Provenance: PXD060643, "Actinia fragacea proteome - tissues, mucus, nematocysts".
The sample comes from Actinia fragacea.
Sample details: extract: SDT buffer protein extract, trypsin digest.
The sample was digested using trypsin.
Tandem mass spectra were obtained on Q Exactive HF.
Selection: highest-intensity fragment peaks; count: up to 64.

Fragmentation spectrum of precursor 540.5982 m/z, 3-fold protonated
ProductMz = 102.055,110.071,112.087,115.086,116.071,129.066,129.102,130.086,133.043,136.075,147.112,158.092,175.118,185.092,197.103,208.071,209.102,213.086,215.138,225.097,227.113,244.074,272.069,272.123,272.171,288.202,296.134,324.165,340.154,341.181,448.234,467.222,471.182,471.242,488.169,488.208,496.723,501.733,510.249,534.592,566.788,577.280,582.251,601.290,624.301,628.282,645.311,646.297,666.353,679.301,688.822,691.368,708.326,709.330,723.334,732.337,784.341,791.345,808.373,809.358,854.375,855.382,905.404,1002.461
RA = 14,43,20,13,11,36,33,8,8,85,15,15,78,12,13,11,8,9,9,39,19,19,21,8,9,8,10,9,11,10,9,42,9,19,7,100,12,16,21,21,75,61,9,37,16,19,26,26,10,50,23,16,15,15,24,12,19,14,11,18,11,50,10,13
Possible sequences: {"SREDIPSRPDYER": "99%"}
Chemical formula: C67H106N22O25
Monoisotopic mass: 1618.7699 Da
Error: +1.7 ppm
Explained intensity: 56%
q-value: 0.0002
Ions assigned: imm. E 102.055, imm. R-NH3 112.087, imm. Y 136.075, y1-NH3 158.092, y1 175.118, int PS 185.092, int PD 213.086, b2-NH3 227.113, y5^2 340.154, y3 467.222, b4-NH3 471.182, b8^2 471.242, b4 488.208, y8-NH3^2 501.733, y8^2 510.249, prec-H2O^3 534.592, y9^2 566.788, b10^2 577.280, y4 582.251, b5 601.290, y10^2 624.301, y5 679.301, y11^2 688.822, b12^2 723.334, y7-NH3 905.404, y8-NH3 1002.461